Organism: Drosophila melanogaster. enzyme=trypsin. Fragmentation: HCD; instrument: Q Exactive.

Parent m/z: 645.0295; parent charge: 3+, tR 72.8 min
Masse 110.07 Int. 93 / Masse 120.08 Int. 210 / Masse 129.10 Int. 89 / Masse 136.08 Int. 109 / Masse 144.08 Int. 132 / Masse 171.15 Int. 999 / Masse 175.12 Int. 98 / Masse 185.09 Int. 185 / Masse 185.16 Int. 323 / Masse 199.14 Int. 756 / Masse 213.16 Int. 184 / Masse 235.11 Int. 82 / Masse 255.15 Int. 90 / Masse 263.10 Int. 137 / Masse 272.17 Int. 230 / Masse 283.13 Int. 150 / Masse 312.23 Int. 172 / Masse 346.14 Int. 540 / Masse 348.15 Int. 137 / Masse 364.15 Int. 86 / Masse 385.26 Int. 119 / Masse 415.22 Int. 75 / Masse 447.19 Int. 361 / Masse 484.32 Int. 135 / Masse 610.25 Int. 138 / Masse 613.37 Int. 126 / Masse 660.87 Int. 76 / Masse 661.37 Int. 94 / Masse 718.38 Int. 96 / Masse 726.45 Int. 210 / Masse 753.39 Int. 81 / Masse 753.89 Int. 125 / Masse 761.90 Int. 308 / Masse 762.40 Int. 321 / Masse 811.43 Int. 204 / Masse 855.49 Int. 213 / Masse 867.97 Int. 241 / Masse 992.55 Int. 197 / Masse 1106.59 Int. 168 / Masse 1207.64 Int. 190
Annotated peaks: [(110.07, "H immonium"), (171.15, "a2"), (175.12, "y1"), (185.16, "int VL-CO"), (199.14, "b2"), (213.16, "int VL"), (255.15, "y2-NH3"), (272.17, "y2"), (312.23, "b3"), (385.26, "y3"), (415.22, "int LVSD"), (484.32, "y4"), (613.37, "y5"), (660.87, "b12^2"), (661.37, "b12^2 isotope"), (718.38, "y12^2"), (761.90, "y13^2"), (762.40, "y13^2 isotope"), (811.43, "y14^2"), (855.49, "y7"), (867.97, "y15^2"), (992.55, "y8"), (1106.59, "y9")]
Proposed peptide: VVLVSDLTNHELEVLPR (firm, 99%)
Mods: none | Chemical formula: C86H145N23O27 | Monoisotopic mass: 1932.0680 Da | Precursor mass error: -0.7 ppm | Explained intensity: 64% | Bonds covered: 12 of 16 | Protein: Transcription elongation factor SPT5 (Spt5, Q9V460) | Position in protein: 541-557 | Species: Drosophila melanogaster | Order not fixed by the main ion series: D6-T8, E11-L12